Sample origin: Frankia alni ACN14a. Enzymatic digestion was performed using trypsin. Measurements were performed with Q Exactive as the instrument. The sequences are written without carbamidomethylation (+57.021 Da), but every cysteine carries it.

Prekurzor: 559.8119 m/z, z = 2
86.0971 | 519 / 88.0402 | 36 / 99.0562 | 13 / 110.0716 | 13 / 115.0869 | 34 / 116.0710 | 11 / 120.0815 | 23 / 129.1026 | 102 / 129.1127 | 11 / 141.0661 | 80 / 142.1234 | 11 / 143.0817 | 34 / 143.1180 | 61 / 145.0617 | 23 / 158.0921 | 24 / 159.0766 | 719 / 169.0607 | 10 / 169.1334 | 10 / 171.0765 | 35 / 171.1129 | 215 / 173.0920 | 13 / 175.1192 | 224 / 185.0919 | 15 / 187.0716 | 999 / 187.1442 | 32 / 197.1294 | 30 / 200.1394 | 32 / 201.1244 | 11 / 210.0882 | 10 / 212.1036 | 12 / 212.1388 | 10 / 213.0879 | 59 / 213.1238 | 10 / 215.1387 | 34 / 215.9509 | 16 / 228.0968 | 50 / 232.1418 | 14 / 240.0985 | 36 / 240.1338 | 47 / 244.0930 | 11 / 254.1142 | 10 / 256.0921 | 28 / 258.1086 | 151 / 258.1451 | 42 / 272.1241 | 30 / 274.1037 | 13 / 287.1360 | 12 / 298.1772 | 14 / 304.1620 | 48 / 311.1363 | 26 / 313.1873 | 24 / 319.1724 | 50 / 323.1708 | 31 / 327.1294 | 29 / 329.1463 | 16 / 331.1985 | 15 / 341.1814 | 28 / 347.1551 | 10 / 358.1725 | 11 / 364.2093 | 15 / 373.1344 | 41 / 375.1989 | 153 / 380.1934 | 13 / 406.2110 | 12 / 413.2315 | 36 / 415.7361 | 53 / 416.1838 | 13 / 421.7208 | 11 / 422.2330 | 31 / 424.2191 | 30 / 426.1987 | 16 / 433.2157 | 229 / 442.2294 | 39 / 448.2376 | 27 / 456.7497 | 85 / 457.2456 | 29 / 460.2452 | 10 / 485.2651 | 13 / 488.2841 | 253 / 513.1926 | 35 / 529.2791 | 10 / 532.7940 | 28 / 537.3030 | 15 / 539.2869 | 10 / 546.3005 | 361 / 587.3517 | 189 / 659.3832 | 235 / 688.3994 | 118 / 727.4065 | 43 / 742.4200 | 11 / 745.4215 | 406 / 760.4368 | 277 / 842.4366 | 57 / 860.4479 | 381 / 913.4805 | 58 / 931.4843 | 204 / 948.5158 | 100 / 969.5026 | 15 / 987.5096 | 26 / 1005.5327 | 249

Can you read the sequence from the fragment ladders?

The precursor at m/z 559.8119, charge 2+, has a neutral mass of 1117.609 Da.

From the C-terminus, the y series, with water plus one proton (19.018) as its origin:
y1 175.1192: +156.1014 = R
y2 232.1418: +57.0226 = G
y3 319.1724: +87.0306 = S
y4 433.2157: +114.0433 = N
y5 546.3005: +113.0848 = L/I
y6 659.3832: +113.0827 = L/I
y7 760.4368: +101.0536 = T
y9 948.5158: +188.0790 = a gap that may be G + M, or S + T (this step gives no order)
y10 1005.5327: +57.0169 = G
The whole peptide (MH+) lies 113.08 above the last y ion, matching L/I

b series, read from the N-terminus, starting from a proton (1.007):
b2 171.1129: +170.1056 = a gap that may be A + V, or G + L/I (this step gives no order)
b3 258.1451: +87.0322 = S
b5 460.2452: +202.1001 = possibly T + T

From b 258.1451, y 760.4368 and the neutral mass: 101.04 = T

Assigned peptide IGSTTLINSGR, theoretical mass 1117.609 Da. Note that the steps do not separate L from I.

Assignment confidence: 0.99
Peaks accounted for: 86.0971 imm L/I | 546.3005 y5 | 760.4368 y7 | 1005.5327 y10 | 659.3832 y6 | 433.2157 y4 | 175.1192 y1 | 171.1129 b2 | 931.4843 y9-NH3 | 948.5158 y9 | 143.1180 a2 | 319.1724 y3 | 240.1338 b3-H2O | 258.1451 b3 | 442.2294 b5-H2O | 341.1814 b4-H2O | 158.0921 y1-NH3 | 232.1418 y2 | 742.4200 y7-H2O | 129.1127 imm R | 460.2452 b5 | 347.1551 internal GSTT | 529.2791 y5-NH3
Probably co-isolated: DAADGTVLAER (2+, m/z 559.28): 187.0716 b2 | 258.1086 b3 | 304.1620 y2 | 373.1344 b4 | 375.1989 y3 | 488.2841 y4 | 587.3517 y5 | 688.3994 y6 | 745.4215 y7 | 860.4479 y8